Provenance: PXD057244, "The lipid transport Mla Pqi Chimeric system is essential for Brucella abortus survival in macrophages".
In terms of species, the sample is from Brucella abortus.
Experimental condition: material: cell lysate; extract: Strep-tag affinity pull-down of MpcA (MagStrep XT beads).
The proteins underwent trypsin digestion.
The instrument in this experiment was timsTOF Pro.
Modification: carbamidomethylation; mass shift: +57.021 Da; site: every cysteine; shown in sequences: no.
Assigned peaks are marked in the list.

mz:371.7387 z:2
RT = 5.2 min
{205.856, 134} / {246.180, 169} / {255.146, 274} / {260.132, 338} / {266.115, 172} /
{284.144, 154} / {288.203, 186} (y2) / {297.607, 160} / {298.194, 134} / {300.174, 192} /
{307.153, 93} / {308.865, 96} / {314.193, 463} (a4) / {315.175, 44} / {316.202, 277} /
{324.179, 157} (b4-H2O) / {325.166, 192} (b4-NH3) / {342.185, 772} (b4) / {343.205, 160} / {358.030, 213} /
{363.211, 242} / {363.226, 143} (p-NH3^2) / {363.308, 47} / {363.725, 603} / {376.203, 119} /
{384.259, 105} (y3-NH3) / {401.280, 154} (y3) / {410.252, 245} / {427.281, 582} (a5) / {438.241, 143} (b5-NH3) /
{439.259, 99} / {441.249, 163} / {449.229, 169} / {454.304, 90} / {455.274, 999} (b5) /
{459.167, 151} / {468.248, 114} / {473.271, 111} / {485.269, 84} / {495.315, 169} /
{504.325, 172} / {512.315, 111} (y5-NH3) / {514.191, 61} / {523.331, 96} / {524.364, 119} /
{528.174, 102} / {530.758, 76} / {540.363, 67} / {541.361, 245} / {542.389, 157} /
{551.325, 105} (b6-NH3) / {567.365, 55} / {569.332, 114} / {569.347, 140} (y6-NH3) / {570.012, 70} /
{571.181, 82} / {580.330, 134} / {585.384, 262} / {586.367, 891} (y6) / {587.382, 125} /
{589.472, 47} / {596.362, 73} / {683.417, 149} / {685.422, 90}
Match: RGGAILR
Posterior probability: 70%
Alternatives: anything else - 30%
Measured neutral mass: 741.463 Da